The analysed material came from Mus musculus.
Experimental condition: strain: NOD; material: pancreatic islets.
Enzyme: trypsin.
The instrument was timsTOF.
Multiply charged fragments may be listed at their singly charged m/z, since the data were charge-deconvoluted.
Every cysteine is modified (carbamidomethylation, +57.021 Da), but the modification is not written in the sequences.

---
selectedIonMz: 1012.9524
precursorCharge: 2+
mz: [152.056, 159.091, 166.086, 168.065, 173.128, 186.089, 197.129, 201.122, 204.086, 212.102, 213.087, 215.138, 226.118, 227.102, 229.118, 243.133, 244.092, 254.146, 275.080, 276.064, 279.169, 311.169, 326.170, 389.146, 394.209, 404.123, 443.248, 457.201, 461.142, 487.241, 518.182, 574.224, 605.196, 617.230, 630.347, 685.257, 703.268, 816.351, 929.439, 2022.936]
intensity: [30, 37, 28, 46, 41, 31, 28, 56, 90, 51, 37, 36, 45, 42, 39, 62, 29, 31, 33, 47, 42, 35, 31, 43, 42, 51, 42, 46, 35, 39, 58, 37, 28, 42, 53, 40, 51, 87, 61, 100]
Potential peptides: {"GQCDLELINVCNENSLF": "confident"}
Modified residues: only the fixed ones
Molecular formula: C84H133N23O31S2
Calculated monoisotopic mass: 2023.8979 Da
Precursor error: -3.8 ppm
Explained intensity: 28%
Bonds covered: 8 of 16
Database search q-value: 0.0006
Ions assigned: 166.086: y1 | 279.169: y2 | 186.089: b2 | 461.142: b4 | 574.224: b5 | 703.268: b6 | 816.351: b7 | 929.439: b8 | 685.257: b6-H2O | 389.146: internal CDL | 404.123: internal QCD